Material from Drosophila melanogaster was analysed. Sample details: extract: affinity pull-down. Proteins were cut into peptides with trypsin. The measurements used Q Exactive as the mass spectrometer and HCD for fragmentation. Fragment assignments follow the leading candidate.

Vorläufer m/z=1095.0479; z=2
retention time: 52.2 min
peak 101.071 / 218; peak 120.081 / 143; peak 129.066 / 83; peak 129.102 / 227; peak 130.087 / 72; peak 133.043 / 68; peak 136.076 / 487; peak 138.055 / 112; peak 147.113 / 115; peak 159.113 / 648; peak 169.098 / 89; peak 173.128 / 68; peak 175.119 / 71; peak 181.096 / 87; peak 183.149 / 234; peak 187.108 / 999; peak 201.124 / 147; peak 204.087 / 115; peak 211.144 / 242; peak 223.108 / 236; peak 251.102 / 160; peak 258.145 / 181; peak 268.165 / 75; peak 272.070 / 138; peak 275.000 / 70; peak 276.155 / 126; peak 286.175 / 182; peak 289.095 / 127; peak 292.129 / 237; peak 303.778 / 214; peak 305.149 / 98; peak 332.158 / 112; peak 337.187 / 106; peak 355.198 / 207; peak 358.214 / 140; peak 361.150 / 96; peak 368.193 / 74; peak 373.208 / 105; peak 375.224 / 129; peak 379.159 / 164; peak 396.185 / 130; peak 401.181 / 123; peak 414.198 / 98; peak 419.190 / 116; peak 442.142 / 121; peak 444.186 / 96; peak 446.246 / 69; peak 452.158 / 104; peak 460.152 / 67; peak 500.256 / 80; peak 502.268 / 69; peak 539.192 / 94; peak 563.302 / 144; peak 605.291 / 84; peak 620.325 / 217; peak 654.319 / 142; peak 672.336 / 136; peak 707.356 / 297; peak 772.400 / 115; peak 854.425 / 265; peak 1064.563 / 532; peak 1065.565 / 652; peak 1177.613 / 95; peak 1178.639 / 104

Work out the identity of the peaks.
147.113 y1, 276.155 y2, 375.224 y3, 563.302 y5, 620.325 y6, 707.356 y7, 854.425 y8, 1064.563 y10, 187.108 b2, 286.175 b3, 373.208 b4, 129.102 y1-18, 130.087 y1-17, 258.145 y2-18, 169.098 b2-18, 268.165 b3-18, 355.198 b4-18, 159.113 a2, 173.128 int. TV-28, 183.149 int. LP-28, 201.124 int. TV, 211.144 int. LP, 223.108 int. SY-28, 251.102 int. SY, 289.095 int. QC(cam), 292.129 int. YQ, 358.214 int. PIF, 361.150 int. SYQ-18, 379.159 int. SYQ, 452.158 int. YQC(cam), 502.268 int. PIFSG, 539.192 int. SYQC(cam), 101.071 imm. Q, 120.081 imm. F, 133.043 imm. C(cam), 136.076 imm. Y, 1065.565 y10 M+1

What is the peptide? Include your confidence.
SVVSYQC(cam)STLPIFSGSTVEK
Confidence: 99%

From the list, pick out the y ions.
y1, y2, y3, y5, y6, y7, y8 and y10.